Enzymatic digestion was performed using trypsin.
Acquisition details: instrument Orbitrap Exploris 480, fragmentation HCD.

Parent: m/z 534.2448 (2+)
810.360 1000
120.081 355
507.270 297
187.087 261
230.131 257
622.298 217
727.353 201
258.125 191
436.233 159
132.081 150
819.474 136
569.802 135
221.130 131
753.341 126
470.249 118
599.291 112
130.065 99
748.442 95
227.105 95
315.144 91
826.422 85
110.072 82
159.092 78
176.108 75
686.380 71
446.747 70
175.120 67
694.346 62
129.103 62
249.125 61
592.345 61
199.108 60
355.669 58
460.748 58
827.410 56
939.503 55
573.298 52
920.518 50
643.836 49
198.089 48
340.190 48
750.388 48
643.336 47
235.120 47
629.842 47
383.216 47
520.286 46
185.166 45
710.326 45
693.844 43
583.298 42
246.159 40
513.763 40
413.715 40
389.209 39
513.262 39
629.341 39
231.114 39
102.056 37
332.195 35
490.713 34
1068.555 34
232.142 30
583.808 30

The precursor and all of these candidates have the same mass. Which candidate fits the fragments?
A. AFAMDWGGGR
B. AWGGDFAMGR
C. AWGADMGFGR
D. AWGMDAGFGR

Candidate D. Matched fragment ions of the b and y series: 2 for A, 6 for B, 7 for C and 9 for D.

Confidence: 99%
Peak annotations:
* 175.120 = y1
* 232.142 = y2
* 436.233 = y4
* 507.270 = y5
* 622.298 = y6
* 753.341 = y7
* 810.360 = y8
* 258.125 = b2
* 315.144 = b3
* 230.131 = a2
* 120.081 = immonium F
* 159.092 = immonium W
Likely also present: IGAGHLHPHFAFVDPELVQESHAR (5+), giving y2 246.159, y3 383.216, y4 470.249, y5 599.291, b7 686.380, y6 727.353, y7 826.422, y8 939.503, y9 1068.555